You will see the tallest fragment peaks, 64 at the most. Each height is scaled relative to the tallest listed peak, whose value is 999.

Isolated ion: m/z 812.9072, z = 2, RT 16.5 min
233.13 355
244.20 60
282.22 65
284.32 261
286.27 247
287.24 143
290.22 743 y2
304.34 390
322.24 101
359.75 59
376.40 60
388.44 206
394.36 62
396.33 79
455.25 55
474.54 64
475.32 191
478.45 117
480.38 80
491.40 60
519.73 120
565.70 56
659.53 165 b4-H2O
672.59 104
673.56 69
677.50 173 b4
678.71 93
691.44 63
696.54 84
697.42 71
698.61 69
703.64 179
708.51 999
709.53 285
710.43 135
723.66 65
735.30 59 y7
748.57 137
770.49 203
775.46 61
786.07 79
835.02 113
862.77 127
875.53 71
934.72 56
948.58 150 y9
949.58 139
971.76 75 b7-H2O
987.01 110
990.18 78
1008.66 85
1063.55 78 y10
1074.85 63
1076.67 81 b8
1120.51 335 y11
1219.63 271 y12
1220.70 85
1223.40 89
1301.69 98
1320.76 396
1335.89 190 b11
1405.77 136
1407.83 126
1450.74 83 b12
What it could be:
#1 [+304.2054]-TVGDNVVSGSDDR, 0.99
Molecular formula: C58[13C]7H109N20[15N]O27
Calculated mass: 1623.8007 Da
Precursor error: -0.5 ppm
Cleavages seen: 8 of 12
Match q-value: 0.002
Protein: WD repeat-containing protein 37 (Wdr37, A0ABK0LE87)
Protein positions: 378-390
Precursor neutral mass: 1623.800 Da
Cleavage: one end was not made by the enzyme
Order not fixed by the main ion series: N5-V6, V7-S8, G9-D11

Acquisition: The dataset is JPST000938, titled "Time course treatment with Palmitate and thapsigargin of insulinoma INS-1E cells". Sample source (organism): Rattus rattus. The sample: material: INS-1E insulinoma cells; strain: INS-1E. Enzymatic digestion was performed using trypsin. For these measurements the instrument was LTQ Orbitrap Velos and fragmentation was done by CID. The fragment scans are low resolution (about ±0.5 m/z).